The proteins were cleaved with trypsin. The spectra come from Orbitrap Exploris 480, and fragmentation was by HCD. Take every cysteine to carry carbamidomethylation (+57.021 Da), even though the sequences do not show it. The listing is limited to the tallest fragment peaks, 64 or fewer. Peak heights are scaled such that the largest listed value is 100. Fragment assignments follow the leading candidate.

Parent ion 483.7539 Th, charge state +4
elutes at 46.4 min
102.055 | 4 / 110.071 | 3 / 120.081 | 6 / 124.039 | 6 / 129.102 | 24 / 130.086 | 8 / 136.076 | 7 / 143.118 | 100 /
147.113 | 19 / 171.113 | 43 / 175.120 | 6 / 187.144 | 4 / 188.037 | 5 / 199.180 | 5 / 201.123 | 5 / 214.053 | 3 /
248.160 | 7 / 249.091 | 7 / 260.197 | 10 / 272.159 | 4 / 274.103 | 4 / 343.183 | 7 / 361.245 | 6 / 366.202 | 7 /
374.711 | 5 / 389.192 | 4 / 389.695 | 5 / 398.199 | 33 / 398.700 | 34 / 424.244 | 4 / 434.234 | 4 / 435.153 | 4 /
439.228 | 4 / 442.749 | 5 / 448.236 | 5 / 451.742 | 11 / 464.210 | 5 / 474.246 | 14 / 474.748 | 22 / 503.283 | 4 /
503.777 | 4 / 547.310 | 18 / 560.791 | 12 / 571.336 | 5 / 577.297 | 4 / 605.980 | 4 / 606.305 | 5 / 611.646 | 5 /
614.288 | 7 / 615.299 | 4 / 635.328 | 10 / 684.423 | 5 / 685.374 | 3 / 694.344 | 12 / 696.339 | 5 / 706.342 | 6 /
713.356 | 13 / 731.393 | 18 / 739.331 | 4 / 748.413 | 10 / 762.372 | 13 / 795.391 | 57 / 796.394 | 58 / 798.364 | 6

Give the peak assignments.
175.120 is y(1), 635.328 is y(5), 748.413 is y(6), 374.711 is y(6)(2+), 424.244 is y(7)(2+), 503.283 is y(9)(2+), 560.791 is y(10)(2+), 611.646 is y(16)(3+), 614.288 is b(5), 713.356 is b(6), 731.393 is y(6)-NH3, 795.391 is b(7)-NH3, 398.199 is b(7)-NH3(2+), 274.103 is internal DGT, 102.055 is immonium E, 398.700 is b(7)-NH3(2+) iso1, 796.394 is b(7)-NH3 iso1

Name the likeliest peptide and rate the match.
#1 VNDREVVDGTVIAM[Oxidation]NKR (firm, 99%)
Probably co-isolated: AVTM[Oxidation]ADITK, charge 2, m/z 483.25; its peaks: 147.113 is y(1), 171.113 is b(2), 248.160 is y(2), 272.159 is b(3), 361.245 is y(3), 547.310 is y(5), 694.344 is y(6)